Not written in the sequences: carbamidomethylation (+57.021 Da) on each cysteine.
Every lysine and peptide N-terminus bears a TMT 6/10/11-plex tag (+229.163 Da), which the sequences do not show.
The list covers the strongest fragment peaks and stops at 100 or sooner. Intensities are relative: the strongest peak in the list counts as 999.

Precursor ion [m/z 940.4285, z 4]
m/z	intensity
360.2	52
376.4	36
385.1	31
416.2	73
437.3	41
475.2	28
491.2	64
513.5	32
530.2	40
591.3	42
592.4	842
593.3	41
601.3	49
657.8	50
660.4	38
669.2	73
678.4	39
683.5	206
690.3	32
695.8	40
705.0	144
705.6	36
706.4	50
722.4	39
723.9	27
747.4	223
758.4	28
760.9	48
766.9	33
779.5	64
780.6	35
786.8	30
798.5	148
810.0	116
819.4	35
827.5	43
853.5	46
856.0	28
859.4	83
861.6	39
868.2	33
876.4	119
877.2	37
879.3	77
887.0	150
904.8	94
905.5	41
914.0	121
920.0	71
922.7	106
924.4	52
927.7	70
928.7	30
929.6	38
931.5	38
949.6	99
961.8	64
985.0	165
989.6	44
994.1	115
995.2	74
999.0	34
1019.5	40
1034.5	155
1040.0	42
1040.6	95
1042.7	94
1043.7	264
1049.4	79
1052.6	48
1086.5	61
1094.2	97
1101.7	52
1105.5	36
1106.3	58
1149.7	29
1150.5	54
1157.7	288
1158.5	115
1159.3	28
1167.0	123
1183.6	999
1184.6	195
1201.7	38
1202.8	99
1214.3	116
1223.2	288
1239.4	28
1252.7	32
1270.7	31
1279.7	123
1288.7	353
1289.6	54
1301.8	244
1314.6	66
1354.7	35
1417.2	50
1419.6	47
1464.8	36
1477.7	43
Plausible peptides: unknown
Neutral mass: 3757.685 Da

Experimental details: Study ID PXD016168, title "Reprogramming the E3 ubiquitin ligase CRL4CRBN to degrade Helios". The sample is from Homo sapiens. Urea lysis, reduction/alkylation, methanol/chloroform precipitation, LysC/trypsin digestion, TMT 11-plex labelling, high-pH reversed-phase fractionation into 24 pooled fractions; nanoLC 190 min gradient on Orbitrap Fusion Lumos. Recorded for this sample: run type: fraction series; strain: Jurkat; material: cells; health: T-cell acute lymphoblastic leukemia cell line; time: 4 hours; tmt channels: vehicle (DMSO) x3, ALV1 1 µM, ALV2 1 µM; fraction: 11. Enzymatic digestion was performed using trypsin. Instrument: Orbitrap Fusion Lumos, CID. MS2 resolution: low (0.5 m/z tolerance).